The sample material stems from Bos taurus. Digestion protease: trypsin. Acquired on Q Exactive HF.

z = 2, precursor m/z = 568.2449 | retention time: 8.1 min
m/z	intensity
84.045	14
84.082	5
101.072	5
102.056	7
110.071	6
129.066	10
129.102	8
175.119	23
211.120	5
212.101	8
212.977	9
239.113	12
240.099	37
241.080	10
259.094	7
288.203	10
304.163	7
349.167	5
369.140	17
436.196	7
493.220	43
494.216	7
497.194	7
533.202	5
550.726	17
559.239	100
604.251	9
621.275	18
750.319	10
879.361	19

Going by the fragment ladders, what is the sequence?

Since the precursor at m/z 568.2449 has charge 2+, its neutral mass is 1134.475 Da.

In the y series, reading runs from the C-terminus and begins at water plus a proton (19.018):
y1 175.119: +156.101 = R
y2 349.167: +174.048 = C(+71.04)
y3 436.196: +87.029 = S
y4 493.220: +57.024 = G
y5 621.275: +128.055 = Q
y6 750.319: +129.044 = E
y7 879.361: +129.042 = E
Gap from the last y ion to MH+: 256.12 = tentatively Q + Q

These steps get as far as [gap 256.12]EEQGSC(+71.04)R, leaving the gaps open.

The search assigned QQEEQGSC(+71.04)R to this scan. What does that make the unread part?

256.12 Da is QQ, whose residues add up to 256.117.
Total: 1134.472 Da calculated, 1134.475 Da from the precursor.

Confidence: 0.99
Fragment matches: 559.239 is parent-H2O^2+; 493.220 is y(4); 240.099 is b(2)-NH3; 175.119 is y(1); 879.361 is y(7); 621.275 is y(5); 369.140 is b(3)-NH3; 84.045 is imm(E-H2O); 239.113 is b(2)-H2O; 750.319 is y(6); 241.080 is internal-EE-H2O; 604.251 is y(5)-NH3; 102.056 is imm(E); 497.194 is b(4)-H2O; 259.094 is internal-EE; 436.196 is y(3); 349.167 is y(2); 101.072 is a(1)